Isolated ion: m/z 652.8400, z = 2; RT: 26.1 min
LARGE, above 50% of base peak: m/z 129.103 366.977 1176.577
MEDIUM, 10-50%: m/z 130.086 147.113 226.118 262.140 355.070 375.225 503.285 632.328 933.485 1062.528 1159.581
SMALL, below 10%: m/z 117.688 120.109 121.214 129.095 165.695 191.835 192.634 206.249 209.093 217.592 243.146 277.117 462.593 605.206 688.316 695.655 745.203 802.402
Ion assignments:
mz,ion
147.113,y1 +K
262.140,y2 +D
375.225,y3 +I
503.285,y4 +Q
632.328,y5 +E
933.485,y8 +STI
1062.528,y9 +E
1176.577,y10 +N
243.146,b2 +KN
802.402,b7
129.103,y1-18
130.086,y1-17
226.118,b2-17
Peptide call: KNESTIEQIDK (99%)
Mods: none
Explained intensity: 62%
Bond coverage: 8 of 10
Protein match: Tyrosine-protein phosphatase non-receptor type 12 (PTPN12, Q05209)
Precursor neutral mass: 1303.665 Da
Residues the ladder does not order: S4-I6

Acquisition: The biological material was derived from Homo sapiens. The fragments were produced by HCD.